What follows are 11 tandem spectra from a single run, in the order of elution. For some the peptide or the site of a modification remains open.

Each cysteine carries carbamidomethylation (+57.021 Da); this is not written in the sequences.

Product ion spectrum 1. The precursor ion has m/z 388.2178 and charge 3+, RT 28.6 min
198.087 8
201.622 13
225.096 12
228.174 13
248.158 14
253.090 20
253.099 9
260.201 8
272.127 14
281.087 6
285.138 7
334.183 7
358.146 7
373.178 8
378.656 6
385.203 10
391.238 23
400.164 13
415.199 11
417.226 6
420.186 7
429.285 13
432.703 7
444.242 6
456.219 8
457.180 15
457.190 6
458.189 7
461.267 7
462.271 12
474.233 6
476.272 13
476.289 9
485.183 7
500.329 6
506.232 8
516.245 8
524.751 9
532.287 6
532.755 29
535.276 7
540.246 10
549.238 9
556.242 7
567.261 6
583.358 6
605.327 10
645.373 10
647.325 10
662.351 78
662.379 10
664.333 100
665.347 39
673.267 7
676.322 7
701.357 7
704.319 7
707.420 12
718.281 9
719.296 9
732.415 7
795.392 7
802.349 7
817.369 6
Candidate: unassigned

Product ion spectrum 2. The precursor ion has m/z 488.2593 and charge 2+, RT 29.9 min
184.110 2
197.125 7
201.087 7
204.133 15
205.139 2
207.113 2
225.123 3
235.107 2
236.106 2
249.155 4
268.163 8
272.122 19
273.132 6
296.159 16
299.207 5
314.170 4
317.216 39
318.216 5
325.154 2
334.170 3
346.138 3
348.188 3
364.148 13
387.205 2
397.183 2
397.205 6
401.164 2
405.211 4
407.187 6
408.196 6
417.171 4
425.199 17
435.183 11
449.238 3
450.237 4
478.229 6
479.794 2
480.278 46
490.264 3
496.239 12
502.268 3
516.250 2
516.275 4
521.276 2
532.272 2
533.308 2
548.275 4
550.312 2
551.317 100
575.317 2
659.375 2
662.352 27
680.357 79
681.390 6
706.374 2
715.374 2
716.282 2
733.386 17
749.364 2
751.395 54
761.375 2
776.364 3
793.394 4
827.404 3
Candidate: unknown

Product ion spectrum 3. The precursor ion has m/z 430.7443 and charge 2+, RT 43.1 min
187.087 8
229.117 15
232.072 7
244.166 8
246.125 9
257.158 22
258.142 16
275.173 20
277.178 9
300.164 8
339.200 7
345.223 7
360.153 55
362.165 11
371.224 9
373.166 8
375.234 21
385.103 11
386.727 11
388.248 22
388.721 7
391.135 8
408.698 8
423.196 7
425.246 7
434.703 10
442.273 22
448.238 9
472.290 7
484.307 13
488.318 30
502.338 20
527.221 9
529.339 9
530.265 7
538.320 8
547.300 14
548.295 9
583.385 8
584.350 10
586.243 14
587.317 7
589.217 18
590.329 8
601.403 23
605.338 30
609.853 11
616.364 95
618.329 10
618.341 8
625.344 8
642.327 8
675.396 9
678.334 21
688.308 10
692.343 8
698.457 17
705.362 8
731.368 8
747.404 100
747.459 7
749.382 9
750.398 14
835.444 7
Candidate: LMDLLQK, probability 0.75
Interpreted peaks:
187.087 8 ?
229.117 15 ?
232.072 7 ?
244.166 8 ?
246.125 9 ?
257.158 22 y2-H2O
258.142 16 y2-NH3
275.173 20 y2
277.178 9 ?
300.164 8 ?
339.200 7 ?
345.223 7 ?
360.153 55 b3
362.165 11 ?
371.224 9 y3-NH3
373.166 8 ?
375.234 21 ?
385.103 11 ?
386.727 11 ?
388.248 22 y3
388.721 7 ?
391.135 8 ?
408.698 8 ?
423.196 7 ?
425.246 7 ?
434.703 10 ?
442.273 22 ?
448.238 9 ?
472.290 7 ?
484.307 13 y4-NH3
488.318 30 ?
502.338 20 ?
527.221 9 ?
529.339 9 ?
530.265 7 ?
538.320 8 ?
547.300 14 ?
548.295 9 ?
583.385 8 ?
584.350 10 ?
586.243 14 ?
587.317 7 ?
589.217 18 ?
590.329 8 ?
601.403 23 ?
605.338 30 ?
609.853 11 ?
616.364 95 y5
618.329 10 ?
618.341 8 ?
625.344 8 ?
642.327 8 ?
675.396 9 ?
678.334 21 ?
688.308 10 ?
692.343 8 ?
698.457 17 ?
705.362 8 ?
731.368 8 ?
747.404 100 y6
747.459 7 ?
749.382 9 ?
750.398 14 ?
835.444 7 ?
Further peaks fit a co-eluting peptide: YPLLISR [z=2] - y3 375.23, y4 488.32, y5 601.40, y6 698.46

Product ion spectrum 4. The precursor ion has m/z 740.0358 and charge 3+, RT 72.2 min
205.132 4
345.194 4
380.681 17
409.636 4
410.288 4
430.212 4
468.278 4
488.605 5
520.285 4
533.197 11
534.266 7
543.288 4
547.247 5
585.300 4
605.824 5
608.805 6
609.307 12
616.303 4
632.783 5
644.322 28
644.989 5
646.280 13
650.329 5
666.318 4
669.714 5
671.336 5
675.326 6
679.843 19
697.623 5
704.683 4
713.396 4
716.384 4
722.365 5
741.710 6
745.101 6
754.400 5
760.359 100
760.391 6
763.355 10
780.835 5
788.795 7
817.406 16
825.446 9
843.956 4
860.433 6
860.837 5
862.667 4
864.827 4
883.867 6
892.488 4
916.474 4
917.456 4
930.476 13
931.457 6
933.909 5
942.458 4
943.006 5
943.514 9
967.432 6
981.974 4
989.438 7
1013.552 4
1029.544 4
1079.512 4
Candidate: unknown

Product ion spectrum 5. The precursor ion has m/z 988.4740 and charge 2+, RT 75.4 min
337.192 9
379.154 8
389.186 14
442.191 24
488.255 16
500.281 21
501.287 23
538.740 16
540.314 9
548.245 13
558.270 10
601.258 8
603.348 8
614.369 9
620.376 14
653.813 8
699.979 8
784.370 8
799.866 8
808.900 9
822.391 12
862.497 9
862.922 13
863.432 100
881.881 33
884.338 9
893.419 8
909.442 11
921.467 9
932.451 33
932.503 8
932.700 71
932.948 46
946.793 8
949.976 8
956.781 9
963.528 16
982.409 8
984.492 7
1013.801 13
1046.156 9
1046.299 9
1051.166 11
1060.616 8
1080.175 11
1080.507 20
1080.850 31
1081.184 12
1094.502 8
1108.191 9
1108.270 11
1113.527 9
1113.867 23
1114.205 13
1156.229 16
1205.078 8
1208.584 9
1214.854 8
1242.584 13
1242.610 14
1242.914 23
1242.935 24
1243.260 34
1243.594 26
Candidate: no reliable match

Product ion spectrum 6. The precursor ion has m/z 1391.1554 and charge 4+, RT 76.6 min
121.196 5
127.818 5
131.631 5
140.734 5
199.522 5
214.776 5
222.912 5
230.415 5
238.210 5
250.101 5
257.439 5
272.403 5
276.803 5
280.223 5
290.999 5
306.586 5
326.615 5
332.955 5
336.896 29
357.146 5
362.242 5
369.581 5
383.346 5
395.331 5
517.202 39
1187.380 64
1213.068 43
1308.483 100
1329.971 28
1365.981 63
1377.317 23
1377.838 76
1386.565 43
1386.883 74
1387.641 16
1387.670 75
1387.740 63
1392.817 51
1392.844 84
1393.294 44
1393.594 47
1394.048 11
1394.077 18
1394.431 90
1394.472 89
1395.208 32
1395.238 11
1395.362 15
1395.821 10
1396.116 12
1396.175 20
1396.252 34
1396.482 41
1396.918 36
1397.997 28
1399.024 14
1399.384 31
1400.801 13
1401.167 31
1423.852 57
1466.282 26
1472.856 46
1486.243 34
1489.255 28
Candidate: no confident match

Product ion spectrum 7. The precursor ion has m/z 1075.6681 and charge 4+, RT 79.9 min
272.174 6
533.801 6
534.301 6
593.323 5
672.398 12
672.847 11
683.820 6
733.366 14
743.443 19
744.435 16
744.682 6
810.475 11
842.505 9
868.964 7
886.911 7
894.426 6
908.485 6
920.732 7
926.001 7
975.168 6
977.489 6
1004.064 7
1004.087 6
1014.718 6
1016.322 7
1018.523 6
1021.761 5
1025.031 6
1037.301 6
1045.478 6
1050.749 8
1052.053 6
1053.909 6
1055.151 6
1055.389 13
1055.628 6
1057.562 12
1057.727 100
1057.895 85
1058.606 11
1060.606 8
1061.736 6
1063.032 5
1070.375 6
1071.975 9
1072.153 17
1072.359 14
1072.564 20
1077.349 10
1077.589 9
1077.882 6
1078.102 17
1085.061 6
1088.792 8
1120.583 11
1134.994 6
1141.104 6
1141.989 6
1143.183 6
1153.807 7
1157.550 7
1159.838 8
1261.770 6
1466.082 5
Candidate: unidentified

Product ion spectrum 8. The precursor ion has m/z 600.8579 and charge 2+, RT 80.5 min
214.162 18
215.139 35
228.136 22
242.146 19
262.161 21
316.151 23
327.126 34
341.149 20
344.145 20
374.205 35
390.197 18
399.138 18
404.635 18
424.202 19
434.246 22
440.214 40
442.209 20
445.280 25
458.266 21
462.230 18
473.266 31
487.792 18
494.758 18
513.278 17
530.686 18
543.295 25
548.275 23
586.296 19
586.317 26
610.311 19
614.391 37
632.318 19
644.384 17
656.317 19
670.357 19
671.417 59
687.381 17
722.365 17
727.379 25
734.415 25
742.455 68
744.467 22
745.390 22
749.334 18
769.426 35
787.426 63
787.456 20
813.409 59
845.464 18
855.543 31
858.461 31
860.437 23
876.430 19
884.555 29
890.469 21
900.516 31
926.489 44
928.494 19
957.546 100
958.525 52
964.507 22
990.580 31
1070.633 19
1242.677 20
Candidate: none found

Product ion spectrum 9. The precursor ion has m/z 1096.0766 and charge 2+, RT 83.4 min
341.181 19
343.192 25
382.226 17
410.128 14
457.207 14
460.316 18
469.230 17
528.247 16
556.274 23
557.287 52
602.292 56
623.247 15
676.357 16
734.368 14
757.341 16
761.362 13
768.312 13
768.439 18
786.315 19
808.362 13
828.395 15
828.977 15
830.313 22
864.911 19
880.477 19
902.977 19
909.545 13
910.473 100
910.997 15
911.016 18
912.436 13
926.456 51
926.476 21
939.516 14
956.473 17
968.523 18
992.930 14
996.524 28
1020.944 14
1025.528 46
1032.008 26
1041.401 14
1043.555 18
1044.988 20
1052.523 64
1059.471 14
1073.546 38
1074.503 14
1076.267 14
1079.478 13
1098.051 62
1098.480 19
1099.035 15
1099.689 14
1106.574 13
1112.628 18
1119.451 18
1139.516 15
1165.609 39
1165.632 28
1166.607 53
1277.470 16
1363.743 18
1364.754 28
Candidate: none found
Some peaks fit a peptide that may have been co-isolated: AEGIPVEMVVIGDDSAFTVLK [z=2] - y4 460.32, y8 880.48, b10 1025.53, y10 1052.52, y11 1165.61, y13 1363.74

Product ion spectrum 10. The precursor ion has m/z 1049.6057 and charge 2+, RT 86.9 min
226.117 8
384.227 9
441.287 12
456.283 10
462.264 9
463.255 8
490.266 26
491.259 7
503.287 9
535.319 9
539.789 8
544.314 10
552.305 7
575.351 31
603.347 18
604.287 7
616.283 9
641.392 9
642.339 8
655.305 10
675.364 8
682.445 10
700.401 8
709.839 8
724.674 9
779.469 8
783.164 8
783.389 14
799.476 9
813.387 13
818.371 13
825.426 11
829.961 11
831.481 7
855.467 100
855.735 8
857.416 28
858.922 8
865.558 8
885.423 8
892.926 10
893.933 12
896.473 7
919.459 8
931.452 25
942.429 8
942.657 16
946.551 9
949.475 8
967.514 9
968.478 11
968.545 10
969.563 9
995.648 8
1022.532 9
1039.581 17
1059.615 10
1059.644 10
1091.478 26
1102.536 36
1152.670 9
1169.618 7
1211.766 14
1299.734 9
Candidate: unassigned

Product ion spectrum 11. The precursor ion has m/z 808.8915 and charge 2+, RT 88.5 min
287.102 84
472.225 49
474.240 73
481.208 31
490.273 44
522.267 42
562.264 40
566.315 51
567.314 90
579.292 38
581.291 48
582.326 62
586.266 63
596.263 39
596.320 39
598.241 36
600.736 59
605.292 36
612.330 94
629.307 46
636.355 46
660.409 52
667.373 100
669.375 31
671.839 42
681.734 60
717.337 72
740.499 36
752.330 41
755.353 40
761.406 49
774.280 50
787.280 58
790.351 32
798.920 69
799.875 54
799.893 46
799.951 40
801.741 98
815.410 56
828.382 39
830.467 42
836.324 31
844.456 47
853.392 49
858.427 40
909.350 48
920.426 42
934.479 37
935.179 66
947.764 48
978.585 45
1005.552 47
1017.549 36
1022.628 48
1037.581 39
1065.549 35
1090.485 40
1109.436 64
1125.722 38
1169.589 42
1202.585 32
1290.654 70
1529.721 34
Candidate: none found

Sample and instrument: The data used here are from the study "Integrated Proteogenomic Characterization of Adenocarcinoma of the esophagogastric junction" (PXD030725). The sample was prepared from Homo sapiens. Conditions of this sample: material: esophagogastric junction tissue. Protease: trypsin. Tandem mass spectra were obtained on autoflex.